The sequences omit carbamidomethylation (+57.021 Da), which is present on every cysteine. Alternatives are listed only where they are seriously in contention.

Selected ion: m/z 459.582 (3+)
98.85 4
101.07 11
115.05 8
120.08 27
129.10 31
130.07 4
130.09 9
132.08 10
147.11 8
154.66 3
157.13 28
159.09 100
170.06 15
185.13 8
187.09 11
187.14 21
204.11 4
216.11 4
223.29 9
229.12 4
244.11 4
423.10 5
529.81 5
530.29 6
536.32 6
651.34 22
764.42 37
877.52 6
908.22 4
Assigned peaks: [(147.11, "y1 +K"), (536.32, "y4 +NFK"), (651.34, "y5 +D"), (764.42, "y6 +L"), (877.52, "y7 +I"), (115.05, "b2 +GG"), (129.10, "y1-H2O"), (130.09, "y1-NH3"), (530.29, "y9-NH3 2+"), (157.13, "internal AI-CO"), (185.13, "internal AI"), (216.11, "internal GW-CO"), (229.12, "internal LD"), (244.11, "internal GW"), (101.07, "Q immonium"), (120.08, "F immonium"), (159.09, "W immonium")]
Plausible peptides:
1) GGWQAILDNFKK (high, 99%)
Chemical formula: C64H97N17O17
Theoretical neutral mass: 1375.7248 Da
Matched intensity: 77%
Cleavages seen: 6 of 11
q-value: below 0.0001
Organism: Nitrososphaera viennensis
Observed mass: 1375.724 Da
Order taken from the database: W3-A5, N9-K11

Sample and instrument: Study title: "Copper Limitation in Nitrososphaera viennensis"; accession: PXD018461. Organism: Nitrososphaera viennensis EN76. Sample details: strain: EN76; material: cells; treatment: copper limitation (TETA chelator); time: 13 days; extract: TRIzol protein extract. The proteins were cleaved with trypsin. For these measurements the instrument was Q Exactive Plus. Fragment peaks have been charge-reduced to 1+ wherever their charge could be determined.